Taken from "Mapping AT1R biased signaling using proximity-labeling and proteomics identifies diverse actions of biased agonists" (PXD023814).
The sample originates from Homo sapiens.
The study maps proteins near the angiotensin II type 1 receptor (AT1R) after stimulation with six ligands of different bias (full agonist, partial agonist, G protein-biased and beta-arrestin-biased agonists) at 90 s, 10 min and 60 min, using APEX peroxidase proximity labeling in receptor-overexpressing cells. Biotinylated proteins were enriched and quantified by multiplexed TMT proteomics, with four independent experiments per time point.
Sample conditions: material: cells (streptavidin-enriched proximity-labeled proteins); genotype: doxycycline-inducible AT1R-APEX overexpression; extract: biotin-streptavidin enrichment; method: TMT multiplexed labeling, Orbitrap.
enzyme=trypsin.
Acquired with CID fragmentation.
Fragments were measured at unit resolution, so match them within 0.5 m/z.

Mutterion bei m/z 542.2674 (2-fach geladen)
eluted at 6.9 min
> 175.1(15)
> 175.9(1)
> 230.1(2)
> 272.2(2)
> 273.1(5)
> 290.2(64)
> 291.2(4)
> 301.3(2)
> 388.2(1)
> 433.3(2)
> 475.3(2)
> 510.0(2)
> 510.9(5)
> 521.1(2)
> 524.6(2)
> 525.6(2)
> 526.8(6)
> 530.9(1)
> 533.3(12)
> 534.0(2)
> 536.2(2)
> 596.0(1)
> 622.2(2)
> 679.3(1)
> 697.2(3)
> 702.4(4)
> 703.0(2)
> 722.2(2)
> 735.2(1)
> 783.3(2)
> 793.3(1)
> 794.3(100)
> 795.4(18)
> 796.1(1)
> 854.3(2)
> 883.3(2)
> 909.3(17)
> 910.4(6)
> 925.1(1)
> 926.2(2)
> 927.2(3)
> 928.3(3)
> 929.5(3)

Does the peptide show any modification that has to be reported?
Yes. Reportable: a TMT 6/10/11-plex tag on the N-terminus.

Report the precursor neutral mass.
Neutral mass: 1082.520 Da; formula: (m/z − 1.00728) × 2.

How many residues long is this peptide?
Residues: 8.

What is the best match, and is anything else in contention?
(tmt)-ASSFGDDR
Assignment confidence: 99%
Close rivals: none close

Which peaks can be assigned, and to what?
175.1	y1
272.2	y2-18
290.2	y2
301.3	b1
475.3	b3
533.3	parent-18(2+)
622.2	b4
794.3	b6
795.4	b6 M+1
909.3	b7
910.4	b7 M+1

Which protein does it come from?
Propionyl-CoA carboxylase alpha chain, mitochondrial (PCCA, P05165), residues 250 to 257.

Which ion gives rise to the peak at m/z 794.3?
It is b6 at m/z 794.3: the first 6 residues (ASSFGD), charge 1+.

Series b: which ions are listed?
b1, b3, b4, b6 and b7.